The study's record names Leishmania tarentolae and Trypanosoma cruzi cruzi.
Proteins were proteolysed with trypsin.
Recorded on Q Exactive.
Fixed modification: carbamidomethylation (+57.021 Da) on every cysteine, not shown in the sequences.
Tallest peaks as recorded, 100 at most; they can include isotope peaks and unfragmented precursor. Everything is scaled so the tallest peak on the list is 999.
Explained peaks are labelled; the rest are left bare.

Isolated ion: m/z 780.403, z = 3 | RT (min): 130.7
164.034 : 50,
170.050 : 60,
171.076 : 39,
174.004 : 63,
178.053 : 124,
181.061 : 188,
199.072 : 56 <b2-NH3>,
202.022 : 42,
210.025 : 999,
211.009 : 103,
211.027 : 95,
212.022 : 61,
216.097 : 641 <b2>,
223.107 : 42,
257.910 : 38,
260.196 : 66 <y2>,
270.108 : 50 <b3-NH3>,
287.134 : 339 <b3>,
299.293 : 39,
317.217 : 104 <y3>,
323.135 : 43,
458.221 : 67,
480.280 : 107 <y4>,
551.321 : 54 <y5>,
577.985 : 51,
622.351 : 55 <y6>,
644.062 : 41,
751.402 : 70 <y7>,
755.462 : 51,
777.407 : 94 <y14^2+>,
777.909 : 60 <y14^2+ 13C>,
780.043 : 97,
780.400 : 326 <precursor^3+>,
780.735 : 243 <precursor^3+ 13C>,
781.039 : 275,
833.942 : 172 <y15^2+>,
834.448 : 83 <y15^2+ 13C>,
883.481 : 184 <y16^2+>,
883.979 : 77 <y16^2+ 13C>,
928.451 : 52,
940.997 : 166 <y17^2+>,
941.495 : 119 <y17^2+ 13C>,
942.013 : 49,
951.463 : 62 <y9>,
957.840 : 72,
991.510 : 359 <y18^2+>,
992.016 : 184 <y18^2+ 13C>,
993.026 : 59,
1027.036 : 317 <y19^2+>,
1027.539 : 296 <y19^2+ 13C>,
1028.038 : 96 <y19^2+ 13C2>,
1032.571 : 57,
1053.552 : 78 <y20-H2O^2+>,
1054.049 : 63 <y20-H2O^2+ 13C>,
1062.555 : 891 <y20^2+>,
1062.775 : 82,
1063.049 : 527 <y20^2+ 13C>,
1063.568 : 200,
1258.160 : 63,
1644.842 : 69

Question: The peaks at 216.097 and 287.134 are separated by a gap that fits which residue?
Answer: The distance between the peaks is 71.037, which fits the residue mass of alanine (A), 71.037.

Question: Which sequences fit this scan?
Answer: SQAATDVLMTRTIAEEAAYGIK
Probability correct: 99%
Alternative assignments: none found

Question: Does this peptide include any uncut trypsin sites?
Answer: Yes, 1: after R11.

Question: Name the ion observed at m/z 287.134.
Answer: m/z 287.134 corresponds to b3, i.e. the first 3 residues (SQA), charge 1+.